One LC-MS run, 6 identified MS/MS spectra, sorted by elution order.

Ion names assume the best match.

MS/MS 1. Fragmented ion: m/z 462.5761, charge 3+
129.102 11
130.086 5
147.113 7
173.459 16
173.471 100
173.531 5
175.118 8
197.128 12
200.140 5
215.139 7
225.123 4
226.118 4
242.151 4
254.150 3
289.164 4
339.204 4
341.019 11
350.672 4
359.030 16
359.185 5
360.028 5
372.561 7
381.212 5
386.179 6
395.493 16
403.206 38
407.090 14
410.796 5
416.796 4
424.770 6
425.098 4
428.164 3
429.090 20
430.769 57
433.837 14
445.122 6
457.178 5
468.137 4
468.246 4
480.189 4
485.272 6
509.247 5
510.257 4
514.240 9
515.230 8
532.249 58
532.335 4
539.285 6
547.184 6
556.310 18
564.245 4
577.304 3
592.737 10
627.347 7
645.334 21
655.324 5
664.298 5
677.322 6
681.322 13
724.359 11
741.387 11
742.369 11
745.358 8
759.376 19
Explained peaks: 175.12 y1 | 226.12 b2-H2O | 289.16 y2 | 339.20 b3-H2O | 386.18 y3-NH3 | 403.21 y3 | 468.25 b4-NH3 | 485.27 b4 | 514.24 y4-H2O | 532.25 y4 | 539.29 b5-NH3 | 556.31 b5 | 627.35 b6 | 645.33 y5 | 724.36 b7-NH3 | 741.39 b7 | 759.38 y6
Match: DKIQAANIENNR
Certainty: near certain, 99%

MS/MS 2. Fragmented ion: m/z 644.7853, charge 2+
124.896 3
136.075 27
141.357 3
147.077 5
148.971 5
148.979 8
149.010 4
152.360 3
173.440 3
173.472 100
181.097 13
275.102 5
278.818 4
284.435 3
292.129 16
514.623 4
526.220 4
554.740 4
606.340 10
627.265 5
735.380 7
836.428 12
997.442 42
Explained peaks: 136.08 Imm-Y | 275.10 b2-NH3 | 292.13 b2 | 554.74 y9-NH3^2+ | 606.34 y5 | 735.38 y6 | 836.43 y7 | 997.44 y8
Match: YQC[+58.0055]TEGFVQR
Certainty: very likely, 90%

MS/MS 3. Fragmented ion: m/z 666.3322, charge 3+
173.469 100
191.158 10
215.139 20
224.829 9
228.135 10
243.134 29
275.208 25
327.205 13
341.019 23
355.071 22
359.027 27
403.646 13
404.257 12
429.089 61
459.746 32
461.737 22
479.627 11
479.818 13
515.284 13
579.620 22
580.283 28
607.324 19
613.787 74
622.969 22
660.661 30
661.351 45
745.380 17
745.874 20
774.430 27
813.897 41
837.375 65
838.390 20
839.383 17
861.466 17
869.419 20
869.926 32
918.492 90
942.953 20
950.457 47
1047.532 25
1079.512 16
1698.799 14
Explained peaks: 215.14 a2 | 243.13 b2 | 275.21 y2 | 404.26 y3 | 459.75 y8^2+ | 515.28 y4-NH3 | 607.32 b5 | 660.66 precursor-NH3^3+ | 661.35 y5 | 745.38 y13^2+ | 774.43 y6 | 813.90 y14^2+ | 837.38 b7 | 861.47 y7 | 869.42 y15-NH3^2+ | 869.93 y15-NH3^2+ isotope | 918.49 y8 | 950.46 b8 | 1047.53 y9 | 1079.51 b9
Match: LEQHVDDLEGSLEQEKK
Certainty: near certain, 99%

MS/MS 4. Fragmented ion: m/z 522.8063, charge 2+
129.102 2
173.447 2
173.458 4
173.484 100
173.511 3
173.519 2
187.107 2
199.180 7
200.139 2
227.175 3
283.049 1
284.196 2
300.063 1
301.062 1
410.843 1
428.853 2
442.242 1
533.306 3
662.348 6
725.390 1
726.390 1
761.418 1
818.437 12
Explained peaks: 199.18 a2 | 227.18 b2 | 284.20 b3 | 533.31 y5 | 662.35 y6 | 761.42 y7 | 818.44 y8
Match: LLGVEGSTLR
Certainty: very likely, 90%

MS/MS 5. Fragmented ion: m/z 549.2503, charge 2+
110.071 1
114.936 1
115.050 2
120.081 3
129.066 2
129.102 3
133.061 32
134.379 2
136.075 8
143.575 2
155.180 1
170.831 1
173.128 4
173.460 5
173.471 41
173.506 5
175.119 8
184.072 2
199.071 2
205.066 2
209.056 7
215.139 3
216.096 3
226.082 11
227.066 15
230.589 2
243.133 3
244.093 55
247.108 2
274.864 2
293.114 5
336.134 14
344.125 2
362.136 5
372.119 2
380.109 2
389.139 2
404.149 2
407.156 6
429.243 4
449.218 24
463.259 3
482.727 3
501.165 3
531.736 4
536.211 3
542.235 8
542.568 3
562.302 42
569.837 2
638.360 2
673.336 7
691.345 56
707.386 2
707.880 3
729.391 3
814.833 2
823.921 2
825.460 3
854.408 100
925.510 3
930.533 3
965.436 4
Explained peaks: 136.08 Imm-Y | 175.12 y1 | 215.14 int. EL-CO | 216.10 a2 | 226.08 b2-H2O | 227.07 b2-NH3 | 243.13 int. EL | 244.09 b2 | 293.11 int. YE | 336.13 y2 | 407.16 b3 | 449.22 y3 | 482.73 y7-H2O^2+ | 562.30 y4 | 673.34 y5-H2O | 691.35 y5 | 854.41 y6 | 965.44 y7-NH3
Match: DQYELLC[+58.0055]R
Certainty: near certain, 99%

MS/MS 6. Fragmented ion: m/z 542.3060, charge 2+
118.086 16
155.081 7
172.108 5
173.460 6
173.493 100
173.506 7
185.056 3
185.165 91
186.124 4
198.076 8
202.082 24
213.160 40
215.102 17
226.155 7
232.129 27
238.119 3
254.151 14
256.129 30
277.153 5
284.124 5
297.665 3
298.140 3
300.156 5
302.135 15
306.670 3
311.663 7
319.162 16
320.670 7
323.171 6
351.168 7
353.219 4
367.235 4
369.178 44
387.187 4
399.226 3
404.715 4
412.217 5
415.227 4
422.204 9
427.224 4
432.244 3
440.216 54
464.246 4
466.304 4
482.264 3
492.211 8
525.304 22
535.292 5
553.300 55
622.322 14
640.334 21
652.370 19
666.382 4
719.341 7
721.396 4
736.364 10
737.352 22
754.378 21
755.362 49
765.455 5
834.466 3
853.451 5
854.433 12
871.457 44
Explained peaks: 118.09 y1 | 185.17 a2 | 213.16 b2 | 215.10 y2-NH3 | 232.13 y2 | 254.15 int. PGV | 300.16 int. DAL | 302.14 y3-NH3 | 319.16 y3 | 367.24 b4 | 369.18 int. PGVD | 387.19 int. DALS | 399.23 int. VDAL | 415.23 y4-NH3 | 432.24 y4 | 440.22 int. PGVDA | 466.30 b5 | 553.30 int. PGVDAL | 652.37 b7 | 765.46 b8 | 834.47 b9-H2O | 853.45 y9-H2O | 854.43 y9-NH3 | 871.46 y9
Match: VLPGVDALSNV
Certainty: near certain, 99%

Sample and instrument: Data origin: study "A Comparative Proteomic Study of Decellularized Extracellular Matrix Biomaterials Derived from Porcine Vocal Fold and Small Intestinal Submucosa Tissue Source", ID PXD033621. Sample organism: Sus scrofa. The proteins had been digested by trypsin. Analysis was carried out on Orbitrap Fusion.